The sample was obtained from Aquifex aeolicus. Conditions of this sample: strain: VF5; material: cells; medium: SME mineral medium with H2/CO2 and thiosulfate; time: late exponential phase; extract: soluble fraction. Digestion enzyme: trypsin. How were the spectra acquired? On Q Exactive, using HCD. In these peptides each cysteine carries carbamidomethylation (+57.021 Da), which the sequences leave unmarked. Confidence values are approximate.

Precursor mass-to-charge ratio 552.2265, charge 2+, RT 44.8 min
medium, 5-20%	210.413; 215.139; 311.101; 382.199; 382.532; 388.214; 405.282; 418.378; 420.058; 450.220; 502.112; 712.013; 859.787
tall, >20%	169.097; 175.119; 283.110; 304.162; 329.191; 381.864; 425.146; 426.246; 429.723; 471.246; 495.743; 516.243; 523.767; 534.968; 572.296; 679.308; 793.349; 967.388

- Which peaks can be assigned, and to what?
  175.119 (y1 +R) | 304.162 (y2 +E) | 516.243 (y4 +PD) | 679.308 (y5 +Y) | 793.349 (y6 +N) | 311.101 (b2 +M(+15.99)Y) | 425.146 (b3 +N) | 283.110 (a2)

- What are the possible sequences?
  M(+15.99)YNYPDER
Match confidence: near certain

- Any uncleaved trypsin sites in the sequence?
  No missed cleavages.

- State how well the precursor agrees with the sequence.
  m/z (calc) = 552.2268; error = -0.5 ppm.

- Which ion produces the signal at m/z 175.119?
  The ion observed at m/z 175.119 is y1. It represents the last residue (R), charge 1+.